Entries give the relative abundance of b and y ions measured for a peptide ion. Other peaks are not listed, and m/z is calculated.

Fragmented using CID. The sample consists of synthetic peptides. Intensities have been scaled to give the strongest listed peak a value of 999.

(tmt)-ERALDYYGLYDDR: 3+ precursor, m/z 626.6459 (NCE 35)
258.161  10 = b2++
290.146  190 = y2
350.221  10 = b4++
359.213  20 = b1
407.735  380 = b5++
489.266  30 = b6++
515.314  10 = b2
568.236  20 = y4
570.798  40 = b7++
586.351  40 = b3
599.309  40 = b8++
646.793  20 = y10++
655.851  90 = b9++
681.320  20 = y5
682.312  20 = y11++
737.382  50 = b10++
738.342  70 = y6
794.896  999 = b11++
814.462  40 = b5
852.409  280 = b12++
901.405  30 = y7
1064.468  110 = y8

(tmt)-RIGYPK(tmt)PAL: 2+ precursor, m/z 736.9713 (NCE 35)
300.192  40 = y3
386.271  370 = b1
499.355  40 = b2
556.377  60 = b3
587.379  829 = b6++
635.905  130 = b7++
657.450  500 = y4
671.424  999 = b8++
719.440  410 = b4
754.502  390 = y5
816.493  40 = b5
917.566  70 = y6
974.587  170 = y7
1087.671  330 = y8
1173.751  90 = b6

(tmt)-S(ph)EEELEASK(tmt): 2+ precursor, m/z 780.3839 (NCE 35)
376.276  420 = y1
397.169  130 = b1
463.308  460 = y2
526.211  70 = b2
534.345  999 = y3
655.254  290 = b3
663.387  549 = y4
784.296  120 = b4
897.380  290 = b5
905.514  500 = y6
1026.423  410 = b6
1034.557  350 = y7
1097.460  190 = b7
1163.599  360 = y8
1184.492  50 = b8

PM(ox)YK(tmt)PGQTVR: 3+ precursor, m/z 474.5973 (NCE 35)
175.119  20 = y1
245.095  100 = b2
329.188  40 = y6++
375.235  20 = y3
383.212  999 = b4++
408.159  60 = b3
431.738  20 = b5++
460.249  60 = b6++
503.294  20 = y4
507.816  120 = y7++
524.278  30 = b7++
560.315  40 = y5
574.802  10 = b8++
589.348  679 = y8++
624.336  30 = b9++
657.368  689 = y6
662.866  170 = y9++
765.417  20 = b4

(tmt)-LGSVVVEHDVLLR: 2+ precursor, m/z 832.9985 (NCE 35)
288.203  30 = y2
343.254  190 = b1
376.724  50 = y6++
400.276  90 = b2
401.287  90 = y3
441.246  30 = y7++
487.308  280 = b3
500.355  999 = y4
525.811  70 = b8++
540.314  10 = y9++
583.324  639 = b9++
586.376  380 = b4
589.848  10 = y10++
615.382  70 = y5
632.859  599 = b10++
661.875  20 = y12++
685.445  500 = b5
689.401  420 = b11++
745.943  100 = b12++
752.441  519 = y6
784.513  430 = b6
881.484  220 = y7
913.556  480 = b7
980.552  260 = y8
1050.615  80 = b8
1079.621  420 = y9
1165.641  719 = b9
1178.689  170 = y10
1264.710  50 = b10
1265.721  180 = y11
1322.743  360 = y12
1377.794  50 = b11
1490.878  80 = b12